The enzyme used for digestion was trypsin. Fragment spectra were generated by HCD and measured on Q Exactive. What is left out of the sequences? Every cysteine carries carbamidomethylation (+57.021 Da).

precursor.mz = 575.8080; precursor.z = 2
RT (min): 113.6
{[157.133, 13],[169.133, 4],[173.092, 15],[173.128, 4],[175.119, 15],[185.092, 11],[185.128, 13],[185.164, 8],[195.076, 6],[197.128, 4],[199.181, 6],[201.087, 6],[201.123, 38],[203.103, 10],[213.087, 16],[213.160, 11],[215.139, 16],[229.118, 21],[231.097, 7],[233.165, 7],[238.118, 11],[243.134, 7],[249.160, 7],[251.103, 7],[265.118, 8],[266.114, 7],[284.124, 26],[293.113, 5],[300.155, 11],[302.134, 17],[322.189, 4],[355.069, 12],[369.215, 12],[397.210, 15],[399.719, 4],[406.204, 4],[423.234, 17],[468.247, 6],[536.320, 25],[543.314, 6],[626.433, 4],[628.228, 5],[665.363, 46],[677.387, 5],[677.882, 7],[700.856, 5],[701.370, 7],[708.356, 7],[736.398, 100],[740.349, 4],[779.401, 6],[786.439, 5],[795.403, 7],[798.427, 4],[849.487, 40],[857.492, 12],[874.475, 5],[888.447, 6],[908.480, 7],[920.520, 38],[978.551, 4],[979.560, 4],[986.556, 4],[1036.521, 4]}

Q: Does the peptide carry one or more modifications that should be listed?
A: No, none.

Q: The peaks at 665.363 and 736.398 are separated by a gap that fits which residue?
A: The separation is 71.035, consistent with alanine (A) at residue mass 71.037.

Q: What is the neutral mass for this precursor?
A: Result 1149.601 Da; calc: (m/z − 1.00728) × 2.

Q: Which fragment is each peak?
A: 175.119 (y1 +R), 322.189 (y2 +F), 423.234 (y3 +T), 536.320 (y4 +L), 665.363 (y5 +E), 736.398 (y6 +A), 849.487 (y7 +L), 920.520 (y8 +A), 231.097 (b2 +ET), 302.134 (b3 +A), 406.204 (y3-NH3), 213.087 (b2-H2O), 284.124 (b3-H2O), 397.210 (b4-H2O), 468.247 (b5-H2O), 203.103 (a2), 157.133 (internal AL-CO), 173.092 (internal TA), 185.128 (internal AL), 197.128 (internal LT-H2O), 201.087 (internal AE), 215.139 (internal LT), 243.134 (internal EL)

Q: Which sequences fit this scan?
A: ETALAELTFR (99%)